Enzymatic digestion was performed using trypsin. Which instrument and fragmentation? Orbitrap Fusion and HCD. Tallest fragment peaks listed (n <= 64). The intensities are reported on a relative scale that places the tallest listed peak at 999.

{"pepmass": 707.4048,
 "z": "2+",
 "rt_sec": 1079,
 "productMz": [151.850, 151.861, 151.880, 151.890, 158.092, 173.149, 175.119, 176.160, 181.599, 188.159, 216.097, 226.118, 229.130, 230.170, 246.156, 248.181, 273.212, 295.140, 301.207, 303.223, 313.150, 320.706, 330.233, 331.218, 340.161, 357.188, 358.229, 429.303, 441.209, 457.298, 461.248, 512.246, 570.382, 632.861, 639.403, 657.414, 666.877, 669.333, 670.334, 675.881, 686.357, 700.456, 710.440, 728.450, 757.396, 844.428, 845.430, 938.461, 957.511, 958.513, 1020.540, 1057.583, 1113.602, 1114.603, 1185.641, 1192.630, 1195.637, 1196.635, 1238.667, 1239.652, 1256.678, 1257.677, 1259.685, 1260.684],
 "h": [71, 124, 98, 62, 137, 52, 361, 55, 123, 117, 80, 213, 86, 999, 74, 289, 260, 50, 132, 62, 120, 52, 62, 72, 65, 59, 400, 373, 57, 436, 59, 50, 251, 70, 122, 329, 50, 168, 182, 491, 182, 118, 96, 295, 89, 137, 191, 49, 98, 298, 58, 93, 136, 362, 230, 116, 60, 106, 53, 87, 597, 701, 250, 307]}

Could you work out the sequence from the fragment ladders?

The 2+ precursor at m/z 707.4048 corresponds to a neutral mass of 1412.795 Da.

y series (read from the C-terminus; start 19.018, water plus a proton):
y1 175.119: +156.101 = R
y2 246.156: +71.037 = A
y4 461.248: +215.092 = a gap, perhaps N + T, or Q + S
y6 686.357: +225.109 = a gap, perhaps P + Q
y7 757.396: +71.039 = A
y8 844.428: +87.032 = S
y9 957.511: +113.083 = L/I
y 1113.602: +156.091 = a gap, perhaps R, or G + V
From: last y ion; to: whole peptide (MH+); difference: 300.20 = A with the terminal +229.16

The b series goes from the N-terminus, and its starting value is a proton (1.007):
b1 301.207: +300.200 = A with the terminal +229.16
b2 358.229: +57.022 = G
b3 457.298: +99.069 = V
b4 570.382: +113.084 = L/I
b5 657.414: +87.032 = S
b6 728.450: +71.036 = A

Together the steps give (tmt)-AGVLSA(225.109 Da)(215.092 Da)AR, with each open stretch written as its mass. Each L may be isoleucine.

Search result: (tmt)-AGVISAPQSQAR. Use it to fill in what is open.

- PQ: calculated 225.111, observed 225.109
- SQ: calculated 215.091, observed 215.092
The peptide's calculated mass is 1412.794 Da.

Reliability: near certain
Annotated peaks:
y1: 175.12
y2: 246.16
y4: 461.25
y6: 686.36
y7: 757.40
y8: 844.43
y9: 957.51
y11: 1113.60
b1: 301.21
b2: 358.23
b3: 457.30
b4: 570.38
b5: 657.41
b6: 728.45
y1-NH3: 158.09
y2-NH3: 229.13
y3-NH3: 357.19
y6-NH3: 669.33
b5-H2O: 639.40
b6-H2O: 710.44
a1: 273.21
a2: 330.23
a3: 429.30
a6: 700.46
internal PQS-H2O: 295.14
internal PQS: 313.15
internal PQSQ: 441.21
internal PQSQA: 512.25
tag ion: 230.17